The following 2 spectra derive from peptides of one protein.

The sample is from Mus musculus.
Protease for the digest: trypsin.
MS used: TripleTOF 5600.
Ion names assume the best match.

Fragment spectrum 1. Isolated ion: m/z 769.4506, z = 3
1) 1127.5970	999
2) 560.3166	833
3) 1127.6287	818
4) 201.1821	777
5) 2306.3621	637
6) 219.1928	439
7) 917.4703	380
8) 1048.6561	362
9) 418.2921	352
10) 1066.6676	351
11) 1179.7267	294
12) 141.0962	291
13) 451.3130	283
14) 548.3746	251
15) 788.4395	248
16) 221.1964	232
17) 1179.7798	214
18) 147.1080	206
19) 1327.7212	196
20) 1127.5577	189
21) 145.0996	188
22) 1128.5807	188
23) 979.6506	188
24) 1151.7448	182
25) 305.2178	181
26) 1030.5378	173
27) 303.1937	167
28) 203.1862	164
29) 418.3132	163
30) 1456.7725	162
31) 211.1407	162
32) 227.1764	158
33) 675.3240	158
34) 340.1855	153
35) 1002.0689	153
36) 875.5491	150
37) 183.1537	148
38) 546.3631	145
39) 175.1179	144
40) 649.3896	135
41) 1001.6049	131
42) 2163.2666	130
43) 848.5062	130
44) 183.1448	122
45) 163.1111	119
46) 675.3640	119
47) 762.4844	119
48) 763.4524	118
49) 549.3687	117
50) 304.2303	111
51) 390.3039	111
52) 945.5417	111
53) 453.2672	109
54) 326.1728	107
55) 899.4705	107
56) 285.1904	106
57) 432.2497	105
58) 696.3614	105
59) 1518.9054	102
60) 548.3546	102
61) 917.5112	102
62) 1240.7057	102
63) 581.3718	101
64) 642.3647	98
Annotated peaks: y1+ (175.1179), int(PIE) (340.1855), a1+ (390.3039), b1+ (418.2921), y4+ (432.2497), int(LPIE) (453.2672), y5+ (560.3166), b5-H2O++ (581.3718), prec-H2O+++ (763.4524), y7+ (788.4395), y8-H2O+ (899.4705), y8+ (917.4703), b3+ (979.6506), y9+ (1030.5378), b4-H2O+ (1048.6561), b4+ (1066.6676), y10+ (1127.5970), y11+ (1240.7057), y12+ (1327.7212), y13+ (1456.7725), b8+ (1518.9054), prec+ (2306.3621)
Best hit: [iTRAQ8plex]-IK[iTRAQ8plex]ESLPIELDQLSGR (almost certain)

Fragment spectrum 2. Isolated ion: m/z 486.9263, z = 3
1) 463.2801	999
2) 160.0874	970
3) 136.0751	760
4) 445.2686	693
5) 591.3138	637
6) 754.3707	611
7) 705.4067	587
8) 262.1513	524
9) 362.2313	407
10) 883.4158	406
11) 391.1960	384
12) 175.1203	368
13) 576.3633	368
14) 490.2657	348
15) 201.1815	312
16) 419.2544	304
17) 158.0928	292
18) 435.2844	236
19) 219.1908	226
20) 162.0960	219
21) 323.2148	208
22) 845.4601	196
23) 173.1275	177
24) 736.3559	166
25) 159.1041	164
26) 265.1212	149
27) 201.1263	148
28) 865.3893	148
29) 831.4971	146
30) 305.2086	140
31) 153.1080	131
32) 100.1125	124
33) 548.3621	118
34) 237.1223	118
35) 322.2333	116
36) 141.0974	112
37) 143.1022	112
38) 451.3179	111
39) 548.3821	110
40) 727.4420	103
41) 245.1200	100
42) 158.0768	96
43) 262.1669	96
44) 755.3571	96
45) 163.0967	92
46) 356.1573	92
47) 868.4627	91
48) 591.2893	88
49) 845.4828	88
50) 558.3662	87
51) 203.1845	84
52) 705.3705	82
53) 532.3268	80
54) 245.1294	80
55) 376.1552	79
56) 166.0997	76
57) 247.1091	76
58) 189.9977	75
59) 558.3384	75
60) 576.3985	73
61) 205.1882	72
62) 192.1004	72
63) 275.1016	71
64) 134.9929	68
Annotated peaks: Y immonium (136.0751), y1-NH3+ (158.0928), y1+ (175.1203), y4-NH3++ (237.1223), y2-NH3+ (245.1200), y2+ (262.1513), b1+ (362.2313), y3+ (391.1960), a2+ (435.2844), b2-H2O+ (445.2686), b2+ (463.2801), y4+ (490.2657), a3+ (548.3621), b3-H2O+ (558.3662), b3+ (576.3633), y5+ (591.3138), b4+ (705.4067), y6-H2O+ (736.3559), y6+ (754.3707), y7-H2O+ (865.3893), b5+ (868.4627), y7+ (883.4158)
Best hit: [iTRAQ8plex]-GTIEYTVESR (almost certain)

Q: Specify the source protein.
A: Oxidation resistance protein 1 (Oxr1, Q4KMM3).

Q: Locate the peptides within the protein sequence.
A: GTIEYTVESR (96-105), IKESLPIELDQLSGR (282-296).

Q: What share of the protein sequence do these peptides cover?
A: Covered: 25 of 866 residues = 3%.